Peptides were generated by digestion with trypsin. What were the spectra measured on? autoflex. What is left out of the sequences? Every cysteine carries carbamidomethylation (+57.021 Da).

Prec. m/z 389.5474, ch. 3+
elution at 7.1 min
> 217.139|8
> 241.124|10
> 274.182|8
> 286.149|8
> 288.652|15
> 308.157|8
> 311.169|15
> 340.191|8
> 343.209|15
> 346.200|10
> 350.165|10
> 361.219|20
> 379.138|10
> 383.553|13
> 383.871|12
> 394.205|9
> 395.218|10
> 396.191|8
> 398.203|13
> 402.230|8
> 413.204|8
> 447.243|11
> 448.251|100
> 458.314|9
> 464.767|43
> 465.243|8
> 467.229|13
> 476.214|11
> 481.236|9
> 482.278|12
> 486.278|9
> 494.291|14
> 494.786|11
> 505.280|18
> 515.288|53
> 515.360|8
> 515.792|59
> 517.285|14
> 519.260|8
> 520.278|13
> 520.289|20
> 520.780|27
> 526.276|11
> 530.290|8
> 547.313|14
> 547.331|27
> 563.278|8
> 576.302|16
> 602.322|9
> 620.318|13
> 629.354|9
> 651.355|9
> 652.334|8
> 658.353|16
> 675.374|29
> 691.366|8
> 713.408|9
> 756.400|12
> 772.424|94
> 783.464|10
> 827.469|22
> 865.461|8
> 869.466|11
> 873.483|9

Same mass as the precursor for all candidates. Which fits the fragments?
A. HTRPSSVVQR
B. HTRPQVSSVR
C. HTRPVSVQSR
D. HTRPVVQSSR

Answer: B

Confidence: almost certain
Fragment ions: y2 = 274.182; y3 = 361.219; y4 = 448.251; y5 = 547.313; y6 = 675.374; y7 = 772.424; y8²⁺ = 464.767; y9²⁺ = 515.288; b3 = 395.218; b5 = 620.318; y3-H2O = 343.209; y5-NH3 = 530.290; y6-NH3 = 658.353; b5-H2O = 602.322; precursor-H2O³⁺ = 383.553; precursor-NH3³⁺ = 383.871; y9²⁺ M+1 = 515.792